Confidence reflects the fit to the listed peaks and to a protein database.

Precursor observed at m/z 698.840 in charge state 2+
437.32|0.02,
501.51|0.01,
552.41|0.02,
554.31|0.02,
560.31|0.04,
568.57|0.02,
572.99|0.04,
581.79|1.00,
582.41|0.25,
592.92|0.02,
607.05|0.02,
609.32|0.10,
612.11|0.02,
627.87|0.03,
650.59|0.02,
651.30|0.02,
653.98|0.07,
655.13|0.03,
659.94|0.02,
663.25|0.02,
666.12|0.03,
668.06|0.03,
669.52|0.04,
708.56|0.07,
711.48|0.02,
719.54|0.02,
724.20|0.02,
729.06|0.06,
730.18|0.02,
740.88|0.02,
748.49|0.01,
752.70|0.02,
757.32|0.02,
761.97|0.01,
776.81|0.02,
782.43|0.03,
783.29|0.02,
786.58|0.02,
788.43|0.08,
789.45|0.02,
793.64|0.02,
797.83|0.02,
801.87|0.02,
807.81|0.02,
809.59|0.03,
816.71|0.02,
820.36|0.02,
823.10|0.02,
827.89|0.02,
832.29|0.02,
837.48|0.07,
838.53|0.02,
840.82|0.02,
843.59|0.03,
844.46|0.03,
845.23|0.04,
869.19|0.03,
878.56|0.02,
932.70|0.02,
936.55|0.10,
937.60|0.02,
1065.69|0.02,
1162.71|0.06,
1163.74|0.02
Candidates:
* AYPEVEVGDYVR [firm]
Calculated mass: 1395.6670 Da; Explained intensity: 54%; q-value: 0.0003; Order taken from the database: A1-Y2, G8-D9, Y10-R12
Fragment matches:
* 437.32 = y(3)
* 560.31 = b(5)
* 581.79 = y(10)²⁺
* 609.32 = y(5)
* 708.56 = y(6)
* 788.43 = b(7)
* 789.45 = b(7) iso1
* 820.36 = y(7)-NH3
* 837.48 = y(7)
* 838.53 = y(7) iso1
* 936.55 = y(8)
* 937.60 = y(8) iso1
* 1065.69 = y(9)
* 1162.71 = y(10)
* 1163.74 = y(10) iso1

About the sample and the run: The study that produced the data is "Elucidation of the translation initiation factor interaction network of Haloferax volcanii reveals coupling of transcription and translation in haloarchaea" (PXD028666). The sample was obtained from Haloferax volcanii. Conditions of this sample: material: cytoplasmic extract, nickel affinity eluate; extract: His6-tag co-affinity isolation, tryptic digest. The peptides come from proteins digested with trypsin. Instrument: LTQ Orbitrap Velos; fragmentation: CID. Fragments were measured at unit resolution, so match them within 0.5 m/z.